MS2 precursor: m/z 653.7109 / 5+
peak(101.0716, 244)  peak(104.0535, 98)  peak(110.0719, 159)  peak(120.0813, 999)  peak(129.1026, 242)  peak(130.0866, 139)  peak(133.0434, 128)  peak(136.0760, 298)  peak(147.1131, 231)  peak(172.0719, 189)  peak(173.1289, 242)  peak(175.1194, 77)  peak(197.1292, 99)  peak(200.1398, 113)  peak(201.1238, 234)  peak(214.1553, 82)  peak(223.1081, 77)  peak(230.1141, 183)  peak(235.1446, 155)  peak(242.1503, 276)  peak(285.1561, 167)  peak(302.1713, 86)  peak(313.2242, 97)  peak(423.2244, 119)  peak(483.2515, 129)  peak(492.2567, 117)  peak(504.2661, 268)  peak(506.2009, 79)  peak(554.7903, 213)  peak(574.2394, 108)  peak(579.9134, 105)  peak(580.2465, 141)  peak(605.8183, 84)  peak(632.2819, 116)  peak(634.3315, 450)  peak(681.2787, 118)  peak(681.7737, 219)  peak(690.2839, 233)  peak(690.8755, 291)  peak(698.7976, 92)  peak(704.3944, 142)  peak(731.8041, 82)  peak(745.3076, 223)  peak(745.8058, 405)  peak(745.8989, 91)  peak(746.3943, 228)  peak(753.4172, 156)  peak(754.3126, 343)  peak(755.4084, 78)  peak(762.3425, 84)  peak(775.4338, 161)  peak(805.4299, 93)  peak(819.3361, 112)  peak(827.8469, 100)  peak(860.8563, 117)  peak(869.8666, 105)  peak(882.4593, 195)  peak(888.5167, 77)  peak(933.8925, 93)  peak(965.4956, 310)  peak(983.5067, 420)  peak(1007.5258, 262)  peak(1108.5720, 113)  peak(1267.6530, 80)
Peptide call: QQHEMC(cam)LNHSNQFTQLGNITETTKFEK selected as M+1 [90%]
Modifications: carbamidomethylation on C6; Formula: C138H215N41O47S2; Calculated monoisotopic mass: 3262.5135 Da; Explained intensity: 69%; Neutral mass: 3263.518 Da (M+1 peak)
Peak annotations: 147.1131 is y1, 423.2244 is y3, 753.4172 is y6, 882.4593 is y7, 983.5067 is y8, 492.2567 is y8^2+, 605.8183 is y10^2+, 1267.6530 is y11, 634.3315 is y11^2+, 690.8755 is y12^2+, 805.4299 is y14^2+, 690.2839 is b11^2+, 754.3126 is b12^2+, 827.8469 is b13^2+, 129.1026 is y1-H2O, 130.0866 is y1-NH3, 965.4956 is y8-H2O, 483.2515 is y8-H2O^2+, 745.8989 is y13-H2O^2+, 746.3943 is y13-NH3^2+, 506.2009 is b4-NH3, 681.2787 is b11-H2O^2+, 681.7737 is b11-NH3^2+, 745.3076 is b12-H2O^2+, 745.8058 is b12-NH3^2+, 819.3361 is b13-NH3^2+, 869.8666 is b14-NH3^2+, 933.8925 is b15-NH3^2+, 101.0716 is a1, 172.0719 is internal GN, 214.1553 is internal QL-CO, 230.1141 is internal TQ, 242.1503 is internal QL, 285.1561 is internal LGN, 104.0535 is imm(M), 110.0719 is imm(H), 120.0813 is imm(F), 133.0434 is imm(C(cam))

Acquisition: Sample species: Homo sapiens. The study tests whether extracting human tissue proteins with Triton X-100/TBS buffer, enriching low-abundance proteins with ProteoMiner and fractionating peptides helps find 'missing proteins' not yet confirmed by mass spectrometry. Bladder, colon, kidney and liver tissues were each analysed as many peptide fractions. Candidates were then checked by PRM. Sample details: material: bladder tissue; method: LC-MS/MS, Q Exactive HF. The protease used was trypsin. Fragmentation mode: HCD.